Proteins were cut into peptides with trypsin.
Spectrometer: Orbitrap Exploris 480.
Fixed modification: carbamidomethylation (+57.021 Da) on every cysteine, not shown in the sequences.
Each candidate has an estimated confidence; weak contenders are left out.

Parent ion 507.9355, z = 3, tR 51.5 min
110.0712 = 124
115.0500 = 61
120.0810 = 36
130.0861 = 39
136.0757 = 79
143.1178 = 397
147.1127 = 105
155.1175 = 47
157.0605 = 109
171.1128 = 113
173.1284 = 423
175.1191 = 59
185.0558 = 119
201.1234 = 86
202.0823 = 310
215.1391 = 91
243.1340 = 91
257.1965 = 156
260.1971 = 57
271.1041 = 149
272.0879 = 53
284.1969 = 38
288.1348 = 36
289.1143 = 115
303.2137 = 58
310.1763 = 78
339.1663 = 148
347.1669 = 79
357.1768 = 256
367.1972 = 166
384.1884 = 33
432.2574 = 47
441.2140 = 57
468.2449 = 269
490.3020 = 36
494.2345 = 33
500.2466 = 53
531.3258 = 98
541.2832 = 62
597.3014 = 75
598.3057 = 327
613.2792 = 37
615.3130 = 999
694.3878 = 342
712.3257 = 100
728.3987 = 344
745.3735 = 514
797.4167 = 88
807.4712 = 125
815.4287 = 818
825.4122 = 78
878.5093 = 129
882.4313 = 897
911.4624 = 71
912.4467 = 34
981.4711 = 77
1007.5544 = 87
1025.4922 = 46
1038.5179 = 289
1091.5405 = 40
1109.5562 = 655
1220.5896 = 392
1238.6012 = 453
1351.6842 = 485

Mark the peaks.
110.0712 (imm. H) | 120.0810 (imm. F) | 143.1178 (a2) | 171.1128 (b2) | 175.1191 (y1) | 215.1391 (internal LE-CO) | 243.1340 (internal LE) | 284.1969 (b3) | 357.1768 (internal EAGV) | 541.2832 (y4) | 598.3057 (y5) | 745.3735 (y6) | 882.4313 (y7) | 1038.5179 (y9) | 1091.5405 (y10-H2O) | 1109.5562 (y10) | 1220.5896 (y11-H2O) | 1238.6012 (y11) | 1351.6842 (y12)

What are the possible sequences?
GLLEAGVHFGHQTR 0.99

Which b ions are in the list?
b2 and b3.